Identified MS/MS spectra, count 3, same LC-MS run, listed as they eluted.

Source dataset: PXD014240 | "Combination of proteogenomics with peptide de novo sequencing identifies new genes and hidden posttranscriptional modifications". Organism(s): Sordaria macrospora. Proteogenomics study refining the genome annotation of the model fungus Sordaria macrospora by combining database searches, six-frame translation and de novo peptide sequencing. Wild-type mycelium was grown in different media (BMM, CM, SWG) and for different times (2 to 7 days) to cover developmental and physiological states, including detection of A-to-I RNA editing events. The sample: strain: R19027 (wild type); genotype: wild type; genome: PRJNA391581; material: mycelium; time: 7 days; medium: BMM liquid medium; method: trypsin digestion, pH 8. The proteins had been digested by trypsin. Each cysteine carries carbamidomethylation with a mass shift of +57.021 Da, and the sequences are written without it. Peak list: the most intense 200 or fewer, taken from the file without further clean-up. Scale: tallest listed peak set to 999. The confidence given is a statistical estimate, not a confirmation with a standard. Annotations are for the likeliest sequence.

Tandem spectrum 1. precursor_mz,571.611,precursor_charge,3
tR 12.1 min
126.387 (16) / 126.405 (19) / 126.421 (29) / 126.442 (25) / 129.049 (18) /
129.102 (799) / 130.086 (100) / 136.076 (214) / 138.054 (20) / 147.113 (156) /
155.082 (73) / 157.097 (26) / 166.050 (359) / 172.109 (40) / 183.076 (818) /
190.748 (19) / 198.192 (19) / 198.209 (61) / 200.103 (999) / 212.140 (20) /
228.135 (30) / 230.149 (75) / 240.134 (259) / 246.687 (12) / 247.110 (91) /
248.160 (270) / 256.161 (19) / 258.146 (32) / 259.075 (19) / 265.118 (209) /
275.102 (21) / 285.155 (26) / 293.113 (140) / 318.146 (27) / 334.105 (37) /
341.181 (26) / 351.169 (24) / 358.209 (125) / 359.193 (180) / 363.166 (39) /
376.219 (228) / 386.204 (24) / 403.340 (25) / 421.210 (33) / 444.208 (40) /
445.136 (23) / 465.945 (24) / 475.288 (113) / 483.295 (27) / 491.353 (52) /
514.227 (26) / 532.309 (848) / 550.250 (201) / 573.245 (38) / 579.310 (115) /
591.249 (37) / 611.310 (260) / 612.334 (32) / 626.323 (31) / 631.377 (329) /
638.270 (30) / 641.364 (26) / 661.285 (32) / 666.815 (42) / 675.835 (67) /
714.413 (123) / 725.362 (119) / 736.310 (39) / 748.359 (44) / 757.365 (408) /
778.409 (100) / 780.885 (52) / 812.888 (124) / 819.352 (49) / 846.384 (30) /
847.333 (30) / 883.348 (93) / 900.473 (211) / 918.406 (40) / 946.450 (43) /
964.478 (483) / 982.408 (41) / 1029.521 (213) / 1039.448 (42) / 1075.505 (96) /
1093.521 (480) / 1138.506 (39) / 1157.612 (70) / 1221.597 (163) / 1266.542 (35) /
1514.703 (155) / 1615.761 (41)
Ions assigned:
y1 147.113
y2 248.160
y3 376.219
y4 475.288
y5 532.309
y6 631.377
y7 778.409
y9 964.478
y10 1093.521
y11++ 611.310
y12++ 675.835
y13++ 757.365
b2 200.103
b3 363.166
y1-H2O 129.102
y1-NH3 130.086
y2-H2O 230.149
y3-H2O 358.209
y3-NH3 359.193
y5-NH3++ 258.146
y7-CH4SO 714.413
y9-CH4SO 900.473
y10-CH4SO 1029.521
y10-H2O 1075.505
y11-CH4SO 1157.612
y11-CH4SO++ 579.310
y13-CH4SO++ 725.362
y13-H2O++ 748.359
y14-NH3++ 812.888
b2-NH3 183.076
a2 172.109
int. VG 157.097
int. VQ 228.135
int. M[Oxidation]V 247.110
int. YE-CO 265.118
int. YE-H2O 275.102
int. GVQ 285.155
int. YE 293.113
int. GEM[Oxidation] 334.105
int. GVQT 386.204
int. YEK 421.210
int. EKEG 444.208
int. YEKE 550.250
immonium Y 136.076
Top candidate: AQYEKEGEM[Oxidation]VGVQTK [confident, 99%]

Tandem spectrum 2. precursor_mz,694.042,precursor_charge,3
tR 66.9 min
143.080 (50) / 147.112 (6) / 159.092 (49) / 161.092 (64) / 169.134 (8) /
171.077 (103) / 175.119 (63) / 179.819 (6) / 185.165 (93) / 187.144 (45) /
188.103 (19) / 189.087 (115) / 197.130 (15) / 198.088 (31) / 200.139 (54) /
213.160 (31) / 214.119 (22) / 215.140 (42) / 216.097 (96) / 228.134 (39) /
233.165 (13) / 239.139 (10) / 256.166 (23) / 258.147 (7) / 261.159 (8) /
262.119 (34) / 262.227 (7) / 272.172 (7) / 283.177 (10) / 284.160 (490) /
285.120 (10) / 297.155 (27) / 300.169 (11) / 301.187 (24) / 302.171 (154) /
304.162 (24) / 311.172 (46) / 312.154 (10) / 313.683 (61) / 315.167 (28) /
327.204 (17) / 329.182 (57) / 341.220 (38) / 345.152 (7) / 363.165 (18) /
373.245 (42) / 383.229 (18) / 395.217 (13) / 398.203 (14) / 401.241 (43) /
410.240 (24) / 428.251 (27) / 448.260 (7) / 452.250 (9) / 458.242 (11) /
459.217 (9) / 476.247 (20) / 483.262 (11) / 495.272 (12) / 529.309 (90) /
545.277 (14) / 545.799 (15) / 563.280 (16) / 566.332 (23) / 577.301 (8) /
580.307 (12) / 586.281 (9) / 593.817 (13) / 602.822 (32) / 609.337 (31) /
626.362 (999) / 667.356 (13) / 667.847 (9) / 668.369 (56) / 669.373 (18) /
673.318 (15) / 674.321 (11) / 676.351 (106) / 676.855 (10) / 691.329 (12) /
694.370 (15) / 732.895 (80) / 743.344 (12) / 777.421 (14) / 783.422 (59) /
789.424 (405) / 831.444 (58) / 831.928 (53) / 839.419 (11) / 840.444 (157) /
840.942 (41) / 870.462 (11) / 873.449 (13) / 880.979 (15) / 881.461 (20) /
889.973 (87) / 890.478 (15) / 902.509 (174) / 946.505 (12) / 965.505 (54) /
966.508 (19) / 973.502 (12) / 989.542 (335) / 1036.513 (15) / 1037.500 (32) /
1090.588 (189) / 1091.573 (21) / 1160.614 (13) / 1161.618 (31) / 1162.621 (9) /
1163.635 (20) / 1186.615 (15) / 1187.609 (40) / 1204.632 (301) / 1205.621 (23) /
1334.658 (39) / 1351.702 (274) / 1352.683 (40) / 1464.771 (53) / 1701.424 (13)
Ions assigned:
y1 175.119
y2 304.162
y4 529.309
y5 626.362
y5++ 313.683
y6 789.424
y6++ 395.217
y7 902.509
y8 989.542
y8++ 495.272
y9 1090.588
y9++ 545.799
y10 1204.632
y10++ 602.822
y11 1351.702
y11++ 676.351
y12 1464.771
y12++ 732.895
y13++ 783.422
y14++ 840.444
y15++ 889.973
b2 189.087
b3 302.171
b4 401.241
b10 1091.573
y5-NH3 609.337
y10-H2O 1186.615
y10-NH3 1187.609
y10-H2O++ 593.817
y11-H2O++ 667.356
y11-NH3++ 667.847
y14-H2O++ 831.444
y14-NH3++ 831.928
y15-H2O++ 880.979
y15-NH3++ 881.461
b2-H2O 171.077
b3-H2O 284.160
b4-H2O 383.229
b9-NH3 973.502
a2 161.092
a4 373.245
int. LV-CO 185.165
int. TL-CO 187.144
int. NT-CO 188.103
int. TL-H2O 197.130
int. NT-H2O 198.088
int. LV 213.160
int. VN 214.119
int. TL 215.140
int. NT 216.097
int. LF-CO 233.165
int. KE 258.147
int. LF 261.159
int. FN 262.119
int. VNT-H2O 297.155
int. NTL-H2O 311.172
int. VNT 315.167
int. LVN 327.204
int. NTL 329.182
int. FNT 363.165
int. TLVN 428.251
int. PPKE 452.250
int. NTLF 476.247
y11++ iso1 676.855
y14++ iso1 840.942
y15++ iso1 890.478
Top candidate: STLVNTLFNTSLYPPKER [confident, 99%]

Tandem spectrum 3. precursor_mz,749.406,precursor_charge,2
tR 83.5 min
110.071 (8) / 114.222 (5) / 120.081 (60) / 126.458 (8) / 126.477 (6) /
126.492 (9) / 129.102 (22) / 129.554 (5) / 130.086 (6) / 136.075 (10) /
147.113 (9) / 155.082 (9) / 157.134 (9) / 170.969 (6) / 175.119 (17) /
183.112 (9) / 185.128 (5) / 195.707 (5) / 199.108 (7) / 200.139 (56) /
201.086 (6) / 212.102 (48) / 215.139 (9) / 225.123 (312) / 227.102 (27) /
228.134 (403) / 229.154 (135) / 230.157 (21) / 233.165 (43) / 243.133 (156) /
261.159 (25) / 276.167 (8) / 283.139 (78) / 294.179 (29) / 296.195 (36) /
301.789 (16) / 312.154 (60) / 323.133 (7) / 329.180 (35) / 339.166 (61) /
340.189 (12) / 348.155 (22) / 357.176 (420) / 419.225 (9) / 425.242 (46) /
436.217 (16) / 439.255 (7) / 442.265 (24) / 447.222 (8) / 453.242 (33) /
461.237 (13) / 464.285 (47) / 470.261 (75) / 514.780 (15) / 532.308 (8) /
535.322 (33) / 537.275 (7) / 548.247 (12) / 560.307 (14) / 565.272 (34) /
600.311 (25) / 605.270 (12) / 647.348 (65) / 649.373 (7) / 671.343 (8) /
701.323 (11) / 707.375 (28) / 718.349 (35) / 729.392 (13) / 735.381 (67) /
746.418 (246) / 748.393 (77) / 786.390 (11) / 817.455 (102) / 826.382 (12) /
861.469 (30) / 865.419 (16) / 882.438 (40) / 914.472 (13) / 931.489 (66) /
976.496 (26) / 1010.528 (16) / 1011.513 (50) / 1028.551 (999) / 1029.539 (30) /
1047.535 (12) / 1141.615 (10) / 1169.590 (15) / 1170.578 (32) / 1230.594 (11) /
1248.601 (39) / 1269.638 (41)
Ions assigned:
y1 147.113
y2 294.179
y4 464.285
y5 535.322
y7 746.418
y8 817.455
y9 931.489
y10 1028.551
y10++ 514.780
b2 243.133
b3 357.176
b4 470.261
y1-H2O 129.102
y1-NH3 130.086
y7-NH3 729.392
y9-NH3 914.472
b2-H2O 225.123
b3-H2O 339.166
a2 215.139
a3 329.180
a4 442.265
int. LN-CO 200.139
int. PN 212.102
int. LN 228.134
int. PNA 283.139
int. PNAGL 453.242
int. PNAPNA 565.272
int. PNAGLF 600.311
immonium F 120.081
Top candidate: [Acetyl]-SLNIPNAPNAGLFK [confident, 99%]
Further peaks fit a co-eluting peptide: IFEAVPELVGGSADLTGSNLTR (3+, m/z 749.39): y1 175.119, b2 261.159, y2 276.167, b4 461.237, b5 560.307, y6 647.348, y7 748.393, y10 1047.535